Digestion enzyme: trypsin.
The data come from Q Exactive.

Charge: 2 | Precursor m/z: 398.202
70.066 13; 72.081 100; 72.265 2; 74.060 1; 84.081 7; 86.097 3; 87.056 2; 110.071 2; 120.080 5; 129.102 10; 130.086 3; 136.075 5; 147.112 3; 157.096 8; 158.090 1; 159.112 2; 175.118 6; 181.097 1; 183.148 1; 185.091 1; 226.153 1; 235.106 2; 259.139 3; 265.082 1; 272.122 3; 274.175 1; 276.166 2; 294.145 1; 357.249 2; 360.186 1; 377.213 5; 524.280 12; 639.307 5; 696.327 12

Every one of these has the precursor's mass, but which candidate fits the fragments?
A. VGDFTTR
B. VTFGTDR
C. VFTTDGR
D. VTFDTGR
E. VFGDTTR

VGDFTTR, choice A. Count of matched b and y ions: 8 for A, 2 for B, 2 for C, 2 for D and 4 for E.

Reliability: secure
Peak labels:
175.118	y1
276.166	y2
377.213	y3
524.280	y4
639.307	y5
696.327	y6
157.096	b2
272.122	b3
158.090	y1-NH3
259.139	y2-NH3
360.186	y3-NH3
129.102	a2
72.081	imm. V
74.060	imm. T
120.080	imm. F